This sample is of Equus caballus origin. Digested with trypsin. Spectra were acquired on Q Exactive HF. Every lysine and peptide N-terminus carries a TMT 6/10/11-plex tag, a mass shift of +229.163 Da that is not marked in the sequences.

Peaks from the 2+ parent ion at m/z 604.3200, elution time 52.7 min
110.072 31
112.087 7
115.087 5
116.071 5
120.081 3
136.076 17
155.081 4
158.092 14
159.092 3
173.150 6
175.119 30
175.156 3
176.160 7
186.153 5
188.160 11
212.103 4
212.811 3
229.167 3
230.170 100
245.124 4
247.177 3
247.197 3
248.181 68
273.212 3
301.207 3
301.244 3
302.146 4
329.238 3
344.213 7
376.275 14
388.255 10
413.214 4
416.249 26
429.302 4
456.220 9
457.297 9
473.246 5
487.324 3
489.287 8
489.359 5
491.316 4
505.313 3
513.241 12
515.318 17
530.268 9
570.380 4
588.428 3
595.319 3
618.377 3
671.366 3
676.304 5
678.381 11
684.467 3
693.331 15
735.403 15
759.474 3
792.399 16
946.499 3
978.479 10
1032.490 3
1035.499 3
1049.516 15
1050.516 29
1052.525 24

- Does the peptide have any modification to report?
  No.

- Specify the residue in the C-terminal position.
  It is arginine (R).

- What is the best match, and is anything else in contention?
  - WVYGPGGSR 99%

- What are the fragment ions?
  175.119  y1
473.246  y5
530.268  y6
693.331  y7
792.399  y8
416.249  b1
515.318  b2
678.381  b3
735.403  b4
946.499  b7
158.092  y1-NH3
245.124  y2-NH3
302.146  y3-NH3
456.220  y5-NH3
513.241  y6-NH3
676.304  y7-NH3
388.255  a1
487.324  a2
595.319  precursor-H2O^2+
212.103  internal-GPG
112.087  immonium R-NH3
136.076  immonium Y
159.092  immonium W
230.170  intact tag

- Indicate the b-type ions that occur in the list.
  b1, b2, b3, b4 and b7.

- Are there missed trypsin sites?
  No, none.

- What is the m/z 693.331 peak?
  The annotation at m/z 693.331 is y7, which stands for the last 7 residues (YGPGGSR), charge 1+.